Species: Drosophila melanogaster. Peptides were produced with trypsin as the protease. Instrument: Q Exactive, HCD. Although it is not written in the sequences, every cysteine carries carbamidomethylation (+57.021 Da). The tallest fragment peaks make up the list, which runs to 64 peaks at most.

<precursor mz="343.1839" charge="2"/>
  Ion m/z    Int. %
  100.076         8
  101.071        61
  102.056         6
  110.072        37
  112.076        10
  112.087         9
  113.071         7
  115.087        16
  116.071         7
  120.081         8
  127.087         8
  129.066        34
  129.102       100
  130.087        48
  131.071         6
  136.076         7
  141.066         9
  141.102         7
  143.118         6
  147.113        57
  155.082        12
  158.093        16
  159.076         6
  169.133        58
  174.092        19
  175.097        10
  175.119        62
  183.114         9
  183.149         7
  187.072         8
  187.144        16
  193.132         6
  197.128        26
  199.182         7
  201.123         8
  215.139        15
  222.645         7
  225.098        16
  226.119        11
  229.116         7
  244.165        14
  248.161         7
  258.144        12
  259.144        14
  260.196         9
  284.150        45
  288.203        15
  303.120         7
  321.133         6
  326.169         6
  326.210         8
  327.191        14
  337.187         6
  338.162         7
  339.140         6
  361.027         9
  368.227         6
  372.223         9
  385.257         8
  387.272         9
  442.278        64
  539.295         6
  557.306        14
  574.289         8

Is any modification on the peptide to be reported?
No modification to report.

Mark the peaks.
{"175.12": "y1", "288.20": "y2", "385.26": "y3", "442.28": "y4", "557.31": "y5", "129.07": "b2", "158.09": "y1-NH3", "368.23": "y3-NH3", "539.30": "y5-H2O", "101.07": "a2", "112.09": "immonium R-NH3"}

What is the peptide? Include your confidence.
GADGPLR
Match confidence: 98%